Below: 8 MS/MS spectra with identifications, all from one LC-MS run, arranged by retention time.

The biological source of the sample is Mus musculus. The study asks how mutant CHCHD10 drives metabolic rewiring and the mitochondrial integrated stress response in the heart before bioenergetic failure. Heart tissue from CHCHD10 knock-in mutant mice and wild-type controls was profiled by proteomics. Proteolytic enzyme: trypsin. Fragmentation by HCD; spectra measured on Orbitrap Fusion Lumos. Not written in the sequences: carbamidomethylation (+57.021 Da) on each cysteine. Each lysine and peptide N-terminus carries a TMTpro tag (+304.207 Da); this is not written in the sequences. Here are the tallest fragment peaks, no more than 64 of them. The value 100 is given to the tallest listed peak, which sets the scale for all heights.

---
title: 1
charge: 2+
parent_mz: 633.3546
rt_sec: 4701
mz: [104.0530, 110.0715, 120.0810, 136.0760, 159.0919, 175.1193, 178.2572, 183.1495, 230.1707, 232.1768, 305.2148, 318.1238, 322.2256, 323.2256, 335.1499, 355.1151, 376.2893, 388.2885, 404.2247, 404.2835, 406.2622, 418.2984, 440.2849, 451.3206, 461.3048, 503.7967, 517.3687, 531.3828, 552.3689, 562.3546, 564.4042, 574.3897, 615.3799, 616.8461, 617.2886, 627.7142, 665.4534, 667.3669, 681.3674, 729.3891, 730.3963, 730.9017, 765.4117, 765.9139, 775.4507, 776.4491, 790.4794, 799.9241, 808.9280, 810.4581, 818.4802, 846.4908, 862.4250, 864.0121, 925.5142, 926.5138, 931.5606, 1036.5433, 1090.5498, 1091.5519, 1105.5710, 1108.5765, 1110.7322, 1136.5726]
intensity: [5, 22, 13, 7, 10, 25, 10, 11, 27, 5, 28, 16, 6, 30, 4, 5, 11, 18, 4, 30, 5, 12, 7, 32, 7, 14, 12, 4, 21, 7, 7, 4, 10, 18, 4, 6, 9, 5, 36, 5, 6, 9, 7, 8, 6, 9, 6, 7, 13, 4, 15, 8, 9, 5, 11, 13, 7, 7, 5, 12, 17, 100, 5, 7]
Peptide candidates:
1) VLDWICR: 0.95
Calculated mass: 1264.6923 Da
Neutral mass: 1264.695 Da
Fragment matches: imm(W) at 159.0919, y1 at 175.1193, cleaved tag at 305.2148, y2-NH3 at 318.1238, y2 at 335.1499, a1 at 376.2893, b1 at 404.2835, b2 at 517.3687, y4-NH3 at 617.2886, a4 at 790.4794, b4 at 818.4802, y6 at 862.4250, b5 at 931.5606

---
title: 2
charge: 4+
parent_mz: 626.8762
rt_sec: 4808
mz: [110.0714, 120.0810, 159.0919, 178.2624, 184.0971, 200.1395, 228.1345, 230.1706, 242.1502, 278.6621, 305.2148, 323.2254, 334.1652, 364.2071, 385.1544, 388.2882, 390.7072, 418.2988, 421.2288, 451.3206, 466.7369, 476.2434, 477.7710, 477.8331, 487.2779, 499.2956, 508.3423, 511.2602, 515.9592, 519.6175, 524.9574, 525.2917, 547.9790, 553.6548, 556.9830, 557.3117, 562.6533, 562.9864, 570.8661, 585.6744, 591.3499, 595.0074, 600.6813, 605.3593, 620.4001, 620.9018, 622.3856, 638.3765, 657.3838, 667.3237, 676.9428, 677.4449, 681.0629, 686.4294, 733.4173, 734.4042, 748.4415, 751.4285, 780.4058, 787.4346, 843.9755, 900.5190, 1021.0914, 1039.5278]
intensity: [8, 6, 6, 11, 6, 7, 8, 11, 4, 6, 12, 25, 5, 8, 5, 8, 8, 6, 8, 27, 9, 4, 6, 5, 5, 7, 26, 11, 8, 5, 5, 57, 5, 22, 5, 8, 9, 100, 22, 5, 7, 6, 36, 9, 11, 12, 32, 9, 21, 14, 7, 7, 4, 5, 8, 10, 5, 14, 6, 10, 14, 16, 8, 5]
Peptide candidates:
1) CMALSTAILVGEAKK: 0.90
Calculated mass: 2503.4688 Da
Neutral mass: 2503.476 Da
Fragment matches: cleaved tag at 305.2148, y1 at 451.3206, y3²⁺ at 477.8331, y5²⁺ at 570.8661, y6²⁺ at 620.4001, y6²⁺+i at 620.9018, b3 at 667.3237, y7²⁺ at 676.9428, y7²⁺+i at 677.4449, b4 at 780.4058, b7 at 1039.5278

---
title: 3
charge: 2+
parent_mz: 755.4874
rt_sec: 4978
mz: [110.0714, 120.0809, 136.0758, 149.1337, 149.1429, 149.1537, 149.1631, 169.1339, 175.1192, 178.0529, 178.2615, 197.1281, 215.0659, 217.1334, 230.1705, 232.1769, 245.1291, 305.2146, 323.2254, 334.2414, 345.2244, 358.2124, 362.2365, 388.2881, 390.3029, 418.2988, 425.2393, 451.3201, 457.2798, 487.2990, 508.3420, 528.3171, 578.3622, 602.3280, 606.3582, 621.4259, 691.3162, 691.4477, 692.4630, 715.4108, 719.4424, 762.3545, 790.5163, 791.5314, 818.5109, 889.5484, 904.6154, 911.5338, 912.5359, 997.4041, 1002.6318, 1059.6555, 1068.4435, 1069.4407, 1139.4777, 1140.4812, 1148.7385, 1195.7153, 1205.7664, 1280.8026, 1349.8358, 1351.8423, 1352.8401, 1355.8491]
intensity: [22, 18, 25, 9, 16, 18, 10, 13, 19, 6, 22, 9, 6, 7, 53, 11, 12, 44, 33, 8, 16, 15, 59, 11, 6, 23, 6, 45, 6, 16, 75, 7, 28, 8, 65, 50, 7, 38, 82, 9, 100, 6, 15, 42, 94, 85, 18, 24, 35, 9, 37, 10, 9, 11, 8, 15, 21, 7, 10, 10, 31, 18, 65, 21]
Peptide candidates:
1) GPFLVALGK: 0.99
Calculated mass: 1508.9576 Da
Neutral mass: 1508.960 Da
Fragment matches: imm(F) at 120.0809, internal-PF-CO at 217.1334, internal-PF at 245.1291, cleaved tag at 305.2146, a1 at 334.2414, internal-PFL at 358.2124, b1 at 362.2365, y1 at 451.3201, internal-PFLV at 457.2798, y2 at 508.3420, internal-PFLVA at 528.3171, a3 at 578.3622, b3 at 606.3582, y3 at 621.4259, a4 at 691.4477, y4 at 692.4630, b4 at 719.4424, a5 at 790.5163, y5 at 791.5314, b5 at 818.5109, b6 at 889.5484, y6 at 904.6154, b7 at 1002.6318, b8 at 1059.6555, y8 at 1148.7385

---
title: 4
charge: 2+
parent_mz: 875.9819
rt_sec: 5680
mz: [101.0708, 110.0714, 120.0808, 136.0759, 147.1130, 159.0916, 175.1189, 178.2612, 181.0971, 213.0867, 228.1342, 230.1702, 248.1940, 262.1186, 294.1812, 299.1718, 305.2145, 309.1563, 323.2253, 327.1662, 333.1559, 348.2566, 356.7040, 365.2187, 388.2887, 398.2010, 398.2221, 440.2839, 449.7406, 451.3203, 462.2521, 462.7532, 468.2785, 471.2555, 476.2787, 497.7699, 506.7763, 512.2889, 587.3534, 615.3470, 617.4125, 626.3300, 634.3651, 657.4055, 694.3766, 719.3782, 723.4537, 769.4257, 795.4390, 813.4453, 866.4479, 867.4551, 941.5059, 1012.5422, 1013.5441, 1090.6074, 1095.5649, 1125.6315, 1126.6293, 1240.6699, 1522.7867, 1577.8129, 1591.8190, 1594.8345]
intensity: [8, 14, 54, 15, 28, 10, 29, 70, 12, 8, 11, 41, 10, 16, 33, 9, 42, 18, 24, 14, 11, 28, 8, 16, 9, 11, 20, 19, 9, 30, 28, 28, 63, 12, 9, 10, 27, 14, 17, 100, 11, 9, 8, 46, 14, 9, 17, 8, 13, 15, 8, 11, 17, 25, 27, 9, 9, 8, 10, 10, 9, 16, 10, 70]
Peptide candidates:
1) GNWGFLDQVAALR: 0.90
Calculated mass: 1749.9487 Da
Neutral mass: 1749.949 Da
Fragment matches: imm(Q) at 101.0708, imm(F) at 120.0808, imm(W) at 159.0916, y1 at 175.1189, cleaved tag at 305.2145, b2 at 476.2787, a3 at 634.3651, y6 at 657.4055, b4 at 719.3782, b5 at 866.4479

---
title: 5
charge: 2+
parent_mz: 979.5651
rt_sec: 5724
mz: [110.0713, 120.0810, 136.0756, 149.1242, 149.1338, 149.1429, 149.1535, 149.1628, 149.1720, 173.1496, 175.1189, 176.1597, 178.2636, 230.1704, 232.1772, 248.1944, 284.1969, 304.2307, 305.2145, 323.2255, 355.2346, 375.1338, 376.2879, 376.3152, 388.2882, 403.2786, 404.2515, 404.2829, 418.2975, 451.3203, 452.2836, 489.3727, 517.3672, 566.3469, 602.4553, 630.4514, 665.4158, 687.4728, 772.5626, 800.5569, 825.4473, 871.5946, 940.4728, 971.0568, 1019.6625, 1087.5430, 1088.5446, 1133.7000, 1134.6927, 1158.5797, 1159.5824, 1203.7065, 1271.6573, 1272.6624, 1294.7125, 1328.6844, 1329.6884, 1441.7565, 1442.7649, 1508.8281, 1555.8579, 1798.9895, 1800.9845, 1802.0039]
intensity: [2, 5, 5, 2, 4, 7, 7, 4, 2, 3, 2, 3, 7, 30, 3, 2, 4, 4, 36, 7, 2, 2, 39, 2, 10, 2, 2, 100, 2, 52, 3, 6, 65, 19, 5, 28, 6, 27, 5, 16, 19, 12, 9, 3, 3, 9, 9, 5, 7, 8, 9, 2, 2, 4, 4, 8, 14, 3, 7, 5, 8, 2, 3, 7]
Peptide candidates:
1) VIIGLAFDCVDK: 0.99
Calculated mass: 1957.1204 Da
Neutral mass: 1957.116 Da
Fragment matches: imm(F) at 120.0810, internal-IIG at 284.1969, cleaved tag at 305.2145, internal-IGLA at 355.2346, internal-DCV at 375.1338, a1 at 376.2879, b1 at 404.2829, y1 at 451.3203, a2 at 489.3727, b2 at 517.3672, y2 at 566.3469, a3 at 602.4553, b3 at 630.4514, y3 at 665.4158, b4 at 687.4728, a5 at 772.5626, b5 at 800.5569, y4 at 825.4473, b6 at 871.5946, y5 at 940.4728, precursor-NH3²⁺ at 971.0568, y6 at 1087.5430, y6+i at 1088.5446, b8 at 1133.7000, y7 at 1158.5797, y7+i at 1159.5824, y8 at 1271.6573, y9 at 1328.6844, y10 at 1441.7565

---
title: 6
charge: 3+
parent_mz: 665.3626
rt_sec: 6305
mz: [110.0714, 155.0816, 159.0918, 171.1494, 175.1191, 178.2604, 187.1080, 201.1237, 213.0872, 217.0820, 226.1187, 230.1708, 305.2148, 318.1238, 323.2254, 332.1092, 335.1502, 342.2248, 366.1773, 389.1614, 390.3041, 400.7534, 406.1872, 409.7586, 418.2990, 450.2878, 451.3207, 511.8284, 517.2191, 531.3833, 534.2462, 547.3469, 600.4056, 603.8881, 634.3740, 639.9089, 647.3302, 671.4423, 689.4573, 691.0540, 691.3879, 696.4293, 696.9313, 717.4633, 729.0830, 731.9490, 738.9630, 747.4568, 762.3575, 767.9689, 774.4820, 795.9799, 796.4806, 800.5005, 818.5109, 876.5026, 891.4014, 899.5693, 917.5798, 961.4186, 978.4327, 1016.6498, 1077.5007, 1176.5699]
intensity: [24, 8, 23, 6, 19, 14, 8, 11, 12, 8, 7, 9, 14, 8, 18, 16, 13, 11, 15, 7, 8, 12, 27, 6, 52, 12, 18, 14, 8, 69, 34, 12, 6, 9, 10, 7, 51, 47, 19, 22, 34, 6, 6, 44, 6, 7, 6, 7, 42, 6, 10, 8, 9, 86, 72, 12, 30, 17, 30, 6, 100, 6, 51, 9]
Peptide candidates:
1) LLWTVVSEDIQACR: 0.99
Calculated mass: 1993.0627 Da
Neutral mass: 1993.066 Da
Fragment matches: imm(W) at 159.0918, y1 at 175.1191, internal-VS at 187.1080, internal-TV at 201.1237, internal-SE at 217.0820, cleaved tag at 305.2148, y2-NH3 at 318.1238, internal-SED at 332.1092, y2 at 335.1502, y3-NH3 at 389.1614, a1 at 390.3041, y3 at 406.1872, b1 at 418.2990, y4-NH3 at 517.2191, b2 at 531.3833, y4 at 534.2462, y5 at 647.3302, b3 at 717.4633, y6 at 762.3575, b4-H2O at 800.5005, b4 at 818.5109, y7 at 891.4014, b5-H2O at 899.5693, b5 at 917.5798, y8 at 978.4327, b6 at 1016.6498, y9 at 1077.5007, y10 at 1176.5699

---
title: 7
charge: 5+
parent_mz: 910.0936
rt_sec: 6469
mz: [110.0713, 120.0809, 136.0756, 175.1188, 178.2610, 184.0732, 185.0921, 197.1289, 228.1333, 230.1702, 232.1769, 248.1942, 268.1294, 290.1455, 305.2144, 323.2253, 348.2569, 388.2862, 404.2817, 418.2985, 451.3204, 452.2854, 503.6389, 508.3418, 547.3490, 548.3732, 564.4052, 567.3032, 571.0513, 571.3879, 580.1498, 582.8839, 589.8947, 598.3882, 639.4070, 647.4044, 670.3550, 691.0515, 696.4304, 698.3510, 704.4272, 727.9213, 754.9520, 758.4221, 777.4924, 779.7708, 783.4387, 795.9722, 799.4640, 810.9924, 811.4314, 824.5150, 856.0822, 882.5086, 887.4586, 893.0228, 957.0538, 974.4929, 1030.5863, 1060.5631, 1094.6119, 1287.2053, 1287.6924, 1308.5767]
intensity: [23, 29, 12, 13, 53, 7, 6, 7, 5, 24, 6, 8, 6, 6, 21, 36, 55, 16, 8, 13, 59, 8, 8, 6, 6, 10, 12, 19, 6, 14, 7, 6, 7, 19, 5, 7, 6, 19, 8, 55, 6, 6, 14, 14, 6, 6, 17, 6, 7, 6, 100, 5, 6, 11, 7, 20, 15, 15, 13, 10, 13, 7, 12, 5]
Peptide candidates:
1) ISNLKENTLYQFQVSAM(ox)NIAGLGAPSTVSECFK: 0.90
Calculated mass: 4545.4069 Da
Neutral mass: 4545.432 Da
Fragment matches: imm(F) at 120.0809, imm(Y) at 136.0756, internal-GLG at 228.1333, cleaved tag at 305.2144, b1 at 418.2985, y1 at 451.3204, b5²⁺ at 582.8839, y2 at 598.3882, b6²⁺ at 647.4044, b7²⁺ at 704.4272, b8²⁺ at 754.9520, y3 at 758.4221, y4 at 887.4586, b10²⁺ at 893.0228, b11²⁺ at 957.0538, y5 at 974.4929, b12²⁺ at 1030.5863, b13²⁺ at 1094.6119, b17-H2O²⁺ at 1287.6924

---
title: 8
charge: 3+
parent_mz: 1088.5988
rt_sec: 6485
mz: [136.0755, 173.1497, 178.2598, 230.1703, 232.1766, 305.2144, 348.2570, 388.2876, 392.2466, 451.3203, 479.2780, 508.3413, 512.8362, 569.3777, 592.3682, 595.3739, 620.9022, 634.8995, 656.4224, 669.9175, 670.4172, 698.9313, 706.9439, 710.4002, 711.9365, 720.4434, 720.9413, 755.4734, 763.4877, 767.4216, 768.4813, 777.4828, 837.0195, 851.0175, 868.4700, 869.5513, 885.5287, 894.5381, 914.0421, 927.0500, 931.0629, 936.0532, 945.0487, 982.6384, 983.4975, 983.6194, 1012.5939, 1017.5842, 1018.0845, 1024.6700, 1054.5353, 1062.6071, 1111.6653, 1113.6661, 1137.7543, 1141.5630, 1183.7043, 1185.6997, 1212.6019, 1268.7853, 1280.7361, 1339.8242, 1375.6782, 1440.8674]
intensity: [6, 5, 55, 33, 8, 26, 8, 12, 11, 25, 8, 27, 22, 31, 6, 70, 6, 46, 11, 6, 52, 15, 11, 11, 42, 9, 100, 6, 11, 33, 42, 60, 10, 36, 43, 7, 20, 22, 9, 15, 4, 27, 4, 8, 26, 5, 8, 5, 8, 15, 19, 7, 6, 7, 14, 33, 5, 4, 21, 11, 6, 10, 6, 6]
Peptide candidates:
1) SSLKLMATLFSTYASADTGDSGK: 0.99
Calculated mass: 3262.7577 Da
Neutral mass: 3262.775 Da
Fragment matches: imm(Y) at 136.0755, cleaved tag at 305.2144, b1 at 392.2466, y1 at 451.3203, b2 at 479.2780, y2 at 508.3413, b4²⁺ at 512.8362, b5²⁺ at 569.3777, b3 at 592.3682, y3 at 595.3739, b6²⁺ at 634.8995, b7²⁺ at 670.4172, y4 at 710.4002, b8-H2O²⁺ at 711.9365, b8²⁺ at 720.9413, y5 at 767.4216, b9-H2O²⁺ at 768.4813, b9²⁺ at 777.4828, b10²⁺ at 851.0175, y6 at 868.4700, b11-H2O²⁺ at 885.5287, b11²⁺ at 894.5381, b12-H2O²⁺ at 936.0532, b12²⁺ at 945.0487, y7 at 983.4975, b13-H2O²⁺ at 1017.5842, b13-NH3²⁺ at 1018.0845, b4 at 1024.6700, y8 at 1054.5353, b5 at 1137.7543, y9 at 1141.5630, y10 at 1212.6019, b6 at 1268.7853, b7 at 1339.8242, y11 at 1375.6782, b8 at 1440.8674